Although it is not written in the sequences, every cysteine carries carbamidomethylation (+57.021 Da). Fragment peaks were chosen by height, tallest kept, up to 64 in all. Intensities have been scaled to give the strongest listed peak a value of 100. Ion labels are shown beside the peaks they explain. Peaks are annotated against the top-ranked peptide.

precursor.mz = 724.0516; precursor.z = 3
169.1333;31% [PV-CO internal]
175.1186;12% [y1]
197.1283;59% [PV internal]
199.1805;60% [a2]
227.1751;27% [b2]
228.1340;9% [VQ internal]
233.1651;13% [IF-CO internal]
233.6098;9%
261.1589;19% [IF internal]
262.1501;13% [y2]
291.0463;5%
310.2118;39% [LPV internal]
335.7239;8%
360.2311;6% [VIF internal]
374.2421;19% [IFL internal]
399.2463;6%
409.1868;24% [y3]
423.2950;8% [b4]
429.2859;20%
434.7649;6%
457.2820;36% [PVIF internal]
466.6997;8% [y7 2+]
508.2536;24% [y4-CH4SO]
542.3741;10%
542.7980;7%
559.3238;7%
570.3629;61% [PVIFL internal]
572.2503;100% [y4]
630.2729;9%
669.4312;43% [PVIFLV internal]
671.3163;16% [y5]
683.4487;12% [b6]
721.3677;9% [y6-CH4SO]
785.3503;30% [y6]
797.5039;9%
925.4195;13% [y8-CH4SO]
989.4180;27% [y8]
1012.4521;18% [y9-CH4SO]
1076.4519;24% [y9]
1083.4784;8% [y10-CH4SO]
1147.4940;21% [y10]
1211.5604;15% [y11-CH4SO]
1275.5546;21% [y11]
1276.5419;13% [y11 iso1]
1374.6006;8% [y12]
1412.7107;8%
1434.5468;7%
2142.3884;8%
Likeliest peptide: LLPVIFLVQASGM[Oxidation]NVYM[Oxidation]SR
Posterior probability: 0.99
Modified residues: oxidation on M13 and oxidation on M17 | Elemental formula: C98H160N24O27S2 | Error: +0.2 ppm | Matched intensity: 88% | Backbone bonds with an ion: 15 of 18 | Stretches of unproven order: P3-V4, I5-F6

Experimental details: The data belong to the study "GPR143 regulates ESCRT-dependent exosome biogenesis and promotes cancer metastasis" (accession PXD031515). Species: Homo sapiens. Acquisition was done on Q Exactive.